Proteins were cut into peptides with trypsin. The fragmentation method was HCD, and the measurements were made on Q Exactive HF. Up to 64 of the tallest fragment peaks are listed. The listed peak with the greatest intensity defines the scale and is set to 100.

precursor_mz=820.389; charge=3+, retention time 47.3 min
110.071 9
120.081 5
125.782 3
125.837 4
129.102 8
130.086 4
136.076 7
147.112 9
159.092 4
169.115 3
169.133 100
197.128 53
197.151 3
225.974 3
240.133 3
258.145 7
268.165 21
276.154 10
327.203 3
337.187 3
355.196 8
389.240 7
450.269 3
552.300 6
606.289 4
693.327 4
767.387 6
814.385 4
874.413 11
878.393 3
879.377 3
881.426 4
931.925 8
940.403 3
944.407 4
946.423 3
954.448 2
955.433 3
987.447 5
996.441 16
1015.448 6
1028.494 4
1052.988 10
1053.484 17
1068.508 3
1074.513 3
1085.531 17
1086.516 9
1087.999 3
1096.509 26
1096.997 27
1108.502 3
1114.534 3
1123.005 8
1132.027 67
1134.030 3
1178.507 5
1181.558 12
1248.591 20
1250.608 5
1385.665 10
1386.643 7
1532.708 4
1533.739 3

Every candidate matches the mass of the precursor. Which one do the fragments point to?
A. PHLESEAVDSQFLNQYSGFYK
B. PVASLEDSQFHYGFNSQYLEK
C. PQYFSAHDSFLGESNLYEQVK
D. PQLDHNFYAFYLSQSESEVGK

B
b and y ion matches: 3 for A, 25 for B, 3 for C and 4 for D.

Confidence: very high
Annotated peaks:
| m/z | ion |
|---|---|
| 169.133 | a2 |
| 1132.027 | y19++ |
| 197.128 | b2 |
| 1096.509 | y18++ |
| 268.165 | b3 |
| 1248.591 | y10 |
| 1085.531 | y9 |
| 1053.484 | y17++ iso1 |
| 996.441 | y16++ |
| 1181.558 | y20++ |
| 874.413 | y14++ |
| 1052.988 | y17++ |
| 276.154 | y2 |
| 1385.665 | y11 |
| 147.112 | y1 |
| 110.071 | immonium H |
| 355.196 | b4 |
| 1123.005 | y19-H2O++ |
| 129.102 | y1-H2O |
| 931.925 | y15++ |
| 389.240 | y3 |
| 258.145 | y2-H2O |
| 136.076 | immonium Y |
| 552.300 | y4 |
| 767.387 | y6 |
| 987.447 | y16-H2O++ |
| 120.081 | immonium F |
| 606.289 | b11++ |
| 693.327 | y11++ |
| 1532.708 | y12 |
| 1028.494 | y8 |
| 130.086 | y1-NH3 |
| 881.426 | y7 |
| 814.385 | parent-H2O+++ |
| 1074.513 | b10 |
| 450.269 | b5-H2O |
| 337.187 | b4-H2O |
| 1068.508 | y9-NH3 |
| 1087.999 | y18-NH3++ |
| 327.203 | a4 |
| 954.448 | b17++ |